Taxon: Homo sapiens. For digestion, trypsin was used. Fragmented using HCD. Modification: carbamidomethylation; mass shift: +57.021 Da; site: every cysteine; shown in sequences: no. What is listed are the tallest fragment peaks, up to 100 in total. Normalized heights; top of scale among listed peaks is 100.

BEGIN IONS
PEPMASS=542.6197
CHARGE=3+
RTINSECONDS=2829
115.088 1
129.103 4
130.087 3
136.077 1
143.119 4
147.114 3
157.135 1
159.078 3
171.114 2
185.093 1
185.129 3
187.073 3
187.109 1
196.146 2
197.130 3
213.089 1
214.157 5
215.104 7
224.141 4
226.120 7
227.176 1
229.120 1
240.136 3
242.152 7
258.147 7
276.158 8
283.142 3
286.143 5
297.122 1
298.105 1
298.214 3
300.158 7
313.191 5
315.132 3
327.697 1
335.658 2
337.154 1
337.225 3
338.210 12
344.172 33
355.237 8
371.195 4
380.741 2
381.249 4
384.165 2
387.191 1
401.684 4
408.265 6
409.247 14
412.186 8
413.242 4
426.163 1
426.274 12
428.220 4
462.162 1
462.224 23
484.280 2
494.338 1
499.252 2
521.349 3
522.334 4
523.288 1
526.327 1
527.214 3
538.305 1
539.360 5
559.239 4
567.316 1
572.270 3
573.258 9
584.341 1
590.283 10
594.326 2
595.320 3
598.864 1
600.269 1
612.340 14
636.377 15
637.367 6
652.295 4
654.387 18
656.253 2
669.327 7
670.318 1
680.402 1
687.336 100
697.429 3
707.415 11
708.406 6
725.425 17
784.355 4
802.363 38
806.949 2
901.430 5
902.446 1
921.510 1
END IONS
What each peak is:
mz,ion
147.114,y1
276.158,y2
462.224,y4
590.283,y5
687.336,y6
344.172,y6++
802.363,y7
401.684,y7++
901.430,y8
242.152,b2
355.237,b3
426.274,b4
539.360,b5
654.387,b6
725.425,b7
129.103,y1-H2O
130.087,y1-NH3
258.147,y2-H2O
387.191,y3-H2O
572.270,y5-H2O
573.258,y5-NH3
669.327,y6-H2O
335.658,y6-NH3++
784.355,y7-H2O
224.141,b2-H2O
337.225,b3-H2O
338.210,b3-NH3
408.265,b4-H2O
409.247,b4-NH3
521.349,b5-H2O
522.334,b5-NH3
636.377,b6-H2O
707.415,b7-H2O
921.510,b9-H2O
214.157,a2
697.429,a7
143.119,int AV-CO
157.135,int LA-CO
159.078,int DA-CO
171.114,int AV
185.093,int DP-CO
185.129,int LA
187.073,int DA
187.109,int VD-CO
213.089,int DP
215.104,int VD
226.120,int PQ
227.176,int LL
229.120,int LD
283.142,int PQG
286.143,int DAV
297.122,int QGE-H2O
298.214,int LLA
300.158,int ALD
315.132,int QGE
371.195,int ALDA
412.186,int PQGE
413.242,int LALD
Best candidate: QLLALDAVDPQGEEK
Reliability: very high
Error: +4.0 ppm
Share of listed intensity explained: 83%
Residues the ladder does not order: Q1-L2, G12-E13